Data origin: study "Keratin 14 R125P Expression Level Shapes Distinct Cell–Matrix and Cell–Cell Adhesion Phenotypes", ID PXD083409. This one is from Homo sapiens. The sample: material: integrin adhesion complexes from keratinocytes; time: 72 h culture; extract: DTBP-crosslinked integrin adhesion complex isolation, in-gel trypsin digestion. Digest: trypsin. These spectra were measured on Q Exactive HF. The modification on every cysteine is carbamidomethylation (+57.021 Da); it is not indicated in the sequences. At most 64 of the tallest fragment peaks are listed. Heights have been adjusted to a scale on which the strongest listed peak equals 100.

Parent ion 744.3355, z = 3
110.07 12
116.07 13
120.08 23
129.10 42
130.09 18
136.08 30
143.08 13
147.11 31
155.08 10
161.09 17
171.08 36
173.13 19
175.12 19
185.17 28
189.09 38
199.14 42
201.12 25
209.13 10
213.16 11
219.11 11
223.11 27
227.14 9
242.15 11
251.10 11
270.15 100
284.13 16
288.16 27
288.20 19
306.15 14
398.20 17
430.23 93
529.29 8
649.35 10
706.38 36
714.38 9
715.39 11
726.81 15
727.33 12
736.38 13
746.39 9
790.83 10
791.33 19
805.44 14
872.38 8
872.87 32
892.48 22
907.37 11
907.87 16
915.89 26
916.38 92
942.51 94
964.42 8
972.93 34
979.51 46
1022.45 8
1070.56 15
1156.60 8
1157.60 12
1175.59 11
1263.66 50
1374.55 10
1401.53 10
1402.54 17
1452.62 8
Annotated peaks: none
Interpretation: none found
Neutral mass: 2229.985 Da